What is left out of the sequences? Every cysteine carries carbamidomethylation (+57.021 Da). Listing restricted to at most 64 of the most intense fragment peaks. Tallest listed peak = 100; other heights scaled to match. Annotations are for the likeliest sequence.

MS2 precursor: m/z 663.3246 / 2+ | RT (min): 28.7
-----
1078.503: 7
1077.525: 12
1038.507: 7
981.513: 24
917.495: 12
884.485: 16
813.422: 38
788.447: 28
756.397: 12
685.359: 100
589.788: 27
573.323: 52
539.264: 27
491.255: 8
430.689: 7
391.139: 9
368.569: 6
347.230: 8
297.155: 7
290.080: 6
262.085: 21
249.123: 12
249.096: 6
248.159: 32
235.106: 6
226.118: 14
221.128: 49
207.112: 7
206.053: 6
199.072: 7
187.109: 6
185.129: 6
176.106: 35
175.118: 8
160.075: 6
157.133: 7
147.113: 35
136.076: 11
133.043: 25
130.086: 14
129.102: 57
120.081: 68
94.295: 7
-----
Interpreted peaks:
147.113 → y(1) +K
248.159 → y(2) +T
347.230 → y(3) +V
573.323 → y(5) +PE
788.447 → y(7) +SK
917.495 → y(8) +E
1077.525 → y(9) +C
539.264 → y(9)(2+)
589.788 → y(10)(2+) +T
249.123 → b(2) +FT
129.102 → y(1)-H2O
130.086 → y(1)-NH3
391.139 → b(3)-H2O
221.128 → a(2)
262.085 → int(TC)
290.080 → int(CE)
120.081 → imm. F
133.043 → imm. C(cam)
Potential peptides:
1. FTCESKPEVTK: very high, 99%
PTMs: only the fixed ones
Share of listed intensity explained: 58%
Bonds covered: 8 of 10
Observed mass: 1324.635 Da

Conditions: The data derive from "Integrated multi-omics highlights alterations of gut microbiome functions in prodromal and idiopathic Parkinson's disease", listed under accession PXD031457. Recorded for this sample: organism: human gut metagenome; material: feces. enzyme=trypsin. Note that the instrument was Q Exactive HF.